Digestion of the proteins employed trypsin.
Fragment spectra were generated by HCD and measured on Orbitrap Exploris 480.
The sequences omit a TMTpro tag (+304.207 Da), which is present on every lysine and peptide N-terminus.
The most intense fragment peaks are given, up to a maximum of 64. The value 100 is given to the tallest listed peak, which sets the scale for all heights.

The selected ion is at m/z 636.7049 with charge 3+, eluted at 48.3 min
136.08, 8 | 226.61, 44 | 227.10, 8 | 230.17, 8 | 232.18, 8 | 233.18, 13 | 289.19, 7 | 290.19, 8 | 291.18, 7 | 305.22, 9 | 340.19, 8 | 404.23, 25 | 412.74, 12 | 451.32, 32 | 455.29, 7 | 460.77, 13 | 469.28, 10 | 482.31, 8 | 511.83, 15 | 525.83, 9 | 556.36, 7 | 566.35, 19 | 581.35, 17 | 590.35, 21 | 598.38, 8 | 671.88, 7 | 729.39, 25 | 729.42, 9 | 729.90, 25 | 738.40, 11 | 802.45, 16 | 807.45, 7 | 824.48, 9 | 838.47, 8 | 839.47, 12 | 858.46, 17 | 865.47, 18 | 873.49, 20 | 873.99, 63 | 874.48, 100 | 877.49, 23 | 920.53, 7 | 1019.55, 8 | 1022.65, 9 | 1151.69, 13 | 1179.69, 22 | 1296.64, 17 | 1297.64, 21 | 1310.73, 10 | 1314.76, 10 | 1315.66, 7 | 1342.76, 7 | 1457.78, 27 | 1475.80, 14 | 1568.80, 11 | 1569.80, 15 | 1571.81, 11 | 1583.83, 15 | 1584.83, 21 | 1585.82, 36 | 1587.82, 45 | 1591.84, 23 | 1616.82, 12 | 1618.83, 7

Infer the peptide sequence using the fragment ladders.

The precursor appears at m/z 636.7049 with charge 3+; its neutral mass is 1907.093 Da.

The y series goes from the C-terminus, and its starting value is water plus a proton (19.018):
y1 451.32: +432.30 = K(+304.21)
y2 566.35: +115.03 = D
y3 729.42: +163.07 = Y
y4 858.46: +129.04 = E
y 1310.73: +452.27 = a gap that this step does not resolve
MH+ - last y ion: 597.37 = maybe H + R, after taking off the terminal +304.21; order not shown

b series, N-terminal end first, starting from the mass of a proton (1.007):
b2 598.38: +597.37 = maybe H + R, after taking off the terminal +304.21; order not shown
b4 824.48: +226.10 = maybe E + P; order not shown
b 1179.69: +355.21 = a gap that this step does not resolve
b 1342.76: +163.07 = Y
b 1457.78: +115.02 = D
What remains between the final b ion and the whole peptide (MH+, less water)? 432.31 = K(+304.21)

b 824.48 plus y 858.46 differs from the neutral mass plus two protons by 226.17 = possibly L/I + L/I

Putting the steps together: [597.37 Da][226.10 Da][226.17 Da]EYDK. This is not a full sequence.

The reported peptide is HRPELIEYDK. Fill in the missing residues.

The gap of 597.37 is (tmtpro)-HR, calculated 597.367.
The gap of 226.10 is PE, calculated 226.095.
The gap of 226.17 is LI, calculated 226.168.
Whole peptide: calculated 1907.076 Da, measured 1907.093.

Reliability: secure
Fragment assignments:
451.32,y1
566.35,y2
729.42,y3
858.46,y4
1310.73,y8
598.38,b2
824.48,b4
412.74,b4^2
469.28,b5^2
525.83,b6^2
1179.69,b7
590.35,b7^2
1342.76,b8
671.88,b8^2
1457.78,b9
729.39,b9^2
581.35,b2-17
291.18,b2-17^2
807.45,b4-17
404.23,b4-17^2
920.53,b5-17
460.77,b5-17^2
1151.69,a7
1314.76,a8
340.19,int PEL
136.08,immonium Y
305.22,intact tag
729.90,b9^2 13C